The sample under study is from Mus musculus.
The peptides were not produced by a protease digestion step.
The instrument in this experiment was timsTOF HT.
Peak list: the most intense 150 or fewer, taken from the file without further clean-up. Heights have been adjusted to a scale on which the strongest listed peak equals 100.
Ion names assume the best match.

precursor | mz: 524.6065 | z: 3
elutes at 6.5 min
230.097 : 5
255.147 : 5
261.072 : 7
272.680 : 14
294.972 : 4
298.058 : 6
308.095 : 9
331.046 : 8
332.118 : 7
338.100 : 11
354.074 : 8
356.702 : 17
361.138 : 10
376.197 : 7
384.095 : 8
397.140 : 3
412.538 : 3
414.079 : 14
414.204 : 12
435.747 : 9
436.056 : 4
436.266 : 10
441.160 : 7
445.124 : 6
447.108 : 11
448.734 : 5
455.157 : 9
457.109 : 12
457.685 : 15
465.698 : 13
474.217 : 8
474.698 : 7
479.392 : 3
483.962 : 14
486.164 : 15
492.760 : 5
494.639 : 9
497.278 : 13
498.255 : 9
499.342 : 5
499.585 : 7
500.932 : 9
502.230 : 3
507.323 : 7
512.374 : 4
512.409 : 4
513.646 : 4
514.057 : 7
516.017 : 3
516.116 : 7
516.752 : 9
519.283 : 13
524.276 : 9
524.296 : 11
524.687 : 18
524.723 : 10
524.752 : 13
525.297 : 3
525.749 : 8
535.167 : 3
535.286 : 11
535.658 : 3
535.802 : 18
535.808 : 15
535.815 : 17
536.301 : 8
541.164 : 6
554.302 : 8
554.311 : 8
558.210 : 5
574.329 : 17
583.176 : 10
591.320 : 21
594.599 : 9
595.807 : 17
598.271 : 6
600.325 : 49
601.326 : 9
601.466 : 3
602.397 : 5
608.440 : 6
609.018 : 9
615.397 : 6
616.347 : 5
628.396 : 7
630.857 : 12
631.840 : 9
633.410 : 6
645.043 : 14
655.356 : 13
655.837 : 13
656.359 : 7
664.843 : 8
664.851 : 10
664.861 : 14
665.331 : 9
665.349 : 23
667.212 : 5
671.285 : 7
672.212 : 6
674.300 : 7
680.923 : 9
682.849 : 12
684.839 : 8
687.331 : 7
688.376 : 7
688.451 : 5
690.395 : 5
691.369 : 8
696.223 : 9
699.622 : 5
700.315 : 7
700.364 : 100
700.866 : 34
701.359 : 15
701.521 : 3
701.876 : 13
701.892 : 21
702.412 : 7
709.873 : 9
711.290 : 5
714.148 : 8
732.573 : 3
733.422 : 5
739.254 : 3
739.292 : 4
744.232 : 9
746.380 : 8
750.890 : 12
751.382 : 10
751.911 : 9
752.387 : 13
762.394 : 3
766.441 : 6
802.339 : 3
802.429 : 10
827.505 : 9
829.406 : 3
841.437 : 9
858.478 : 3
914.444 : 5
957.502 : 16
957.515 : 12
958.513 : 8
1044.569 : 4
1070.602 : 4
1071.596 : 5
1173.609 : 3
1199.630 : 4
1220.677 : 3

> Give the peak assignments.
255.147	y2 +VH
497.278	y4 +NK
554.302	y5 +G
655.356	y6 +T
435.747	y8++ +SK
957.515	y9 +S
1070.602	y10 +I
535.802	y10++
1199.630	y11 +E
600.325	y11++
664.843	y12++ +E
700.364	y13++ +A
750.890	y14++ +T
500.932	y14+++
591.320	y11-H2O++
655.837	y12-H2O++
691.369	y13-H2O++
536.301	y10++ isotope
656.359	y6 isotope
700.866	y13++ isotope
958.513	y9 isotope

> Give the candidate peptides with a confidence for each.
#1 ATAEEISSKTGNKVH	99%